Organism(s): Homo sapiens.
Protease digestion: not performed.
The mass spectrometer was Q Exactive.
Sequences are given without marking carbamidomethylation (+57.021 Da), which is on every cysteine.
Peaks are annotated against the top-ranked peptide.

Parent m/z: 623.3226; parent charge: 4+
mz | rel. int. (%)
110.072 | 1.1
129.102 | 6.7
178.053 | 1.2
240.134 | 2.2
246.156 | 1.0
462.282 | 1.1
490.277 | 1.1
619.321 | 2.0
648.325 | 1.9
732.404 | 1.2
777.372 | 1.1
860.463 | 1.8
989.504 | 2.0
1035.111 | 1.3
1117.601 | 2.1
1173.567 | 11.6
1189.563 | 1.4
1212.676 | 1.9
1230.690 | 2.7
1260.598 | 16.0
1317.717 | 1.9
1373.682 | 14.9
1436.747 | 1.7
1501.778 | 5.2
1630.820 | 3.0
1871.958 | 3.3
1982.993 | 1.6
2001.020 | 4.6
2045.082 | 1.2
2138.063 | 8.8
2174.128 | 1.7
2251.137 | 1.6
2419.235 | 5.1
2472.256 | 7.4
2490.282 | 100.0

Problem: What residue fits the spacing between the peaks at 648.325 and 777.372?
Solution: Gap 129.047: glutamate (E), residue mass 129.043.

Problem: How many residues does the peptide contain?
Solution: Residues: 21.

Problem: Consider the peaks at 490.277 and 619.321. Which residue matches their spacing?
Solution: The gap equals 129.044 and corresponds to glutamate (E), which has a residue mass of 129.043.

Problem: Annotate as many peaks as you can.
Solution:
246.156 → y2
648.325 → y5
777.372 → y6
1173.567 → y10
1260.598 → y11
1373.682 → y12
1501.778 → y13
1630.820 → y14
1871.958 → y16
2001.020 → y17
2138.063 → y18
2251.137 → y19
240.134 → b2
490.277 → b4
619.321 → b5
732.404 → b6
860.463 → b7
989.504 → b8
1117.601 → b9
1230.690 → b10
1317.717 → b11
1982.993 → y17-H2O
1212.676 → b10-H2O
462.282 → a4
2490.282 → parent
110.072 → immonium H

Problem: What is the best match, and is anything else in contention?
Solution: {"[Gln->pyro-Glu]-QKLHELQEKLSPLGEEMRDRA": 0.99}

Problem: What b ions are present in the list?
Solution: b2, b4, b5, b6, b7, b8, b9, b10 and b11.

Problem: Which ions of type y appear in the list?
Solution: y2, y5, y6, y10, y11, y12, y13, y14, y16, y17, y18 and y19.